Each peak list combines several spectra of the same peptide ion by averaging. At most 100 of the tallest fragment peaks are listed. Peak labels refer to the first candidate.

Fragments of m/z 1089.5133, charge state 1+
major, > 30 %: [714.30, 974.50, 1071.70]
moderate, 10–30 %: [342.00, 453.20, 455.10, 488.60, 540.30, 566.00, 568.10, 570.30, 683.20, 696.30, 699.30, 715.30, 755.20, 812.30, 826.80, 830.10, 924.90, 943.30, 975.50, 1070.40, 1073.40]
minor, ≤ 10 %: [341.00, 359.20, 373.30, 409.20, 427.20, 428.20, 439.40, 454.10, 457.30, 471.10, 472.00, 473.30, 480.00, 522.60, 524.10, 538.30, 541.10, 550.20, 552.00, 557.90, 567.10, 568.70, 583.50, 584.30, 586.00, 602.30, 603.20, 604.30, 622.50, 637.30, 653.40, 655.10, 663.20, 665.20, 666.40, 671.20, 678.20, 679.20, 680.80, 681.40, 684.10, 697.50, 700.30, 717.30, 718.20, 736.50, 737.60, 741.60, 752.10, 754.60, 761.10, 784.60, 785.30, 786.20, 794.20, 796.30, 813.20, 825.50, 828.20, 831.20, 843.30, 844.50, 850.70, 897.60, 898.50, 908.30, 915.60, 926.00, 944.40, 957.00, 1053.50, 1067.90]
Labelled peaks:
- y3 +LLK, 373.30
- y6 +PED, 714.30
- y8 +ME, 974.50
- b6, 717.30
- b7 +L, 830.10
- b8 +L, 943.30
- y6-18, 696.30
- b4-18, 455.10
- b6-18, 699.30
- b7-18, 812.30
- prec-18, 1071.70
- b6-18 isotope, 700.30
- y6 isotope, 715.30
- b6 isotope, 718.20
- b7-18 isotope, 813.20
- b7 isotope, 831.20
- b8 isotope, 944.40
- y8 isotope, 975.50
Proposed sequence: DMEPEDLLK (99%)
Calculated mass: 1088.5060 Da
Matched intensity: 51%
Bond coverage: 5 of 8
Protein match: Nitrate/nitrite response regulator protein NarL (narL, P0AF28)
Order not fixed by the main ion series: M2-E3, P4-D6

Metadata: Sample from Escherichia coli. Tandem mass spectra were obtained by CID. Expect fragment mass errors of up to 0.5 m/z.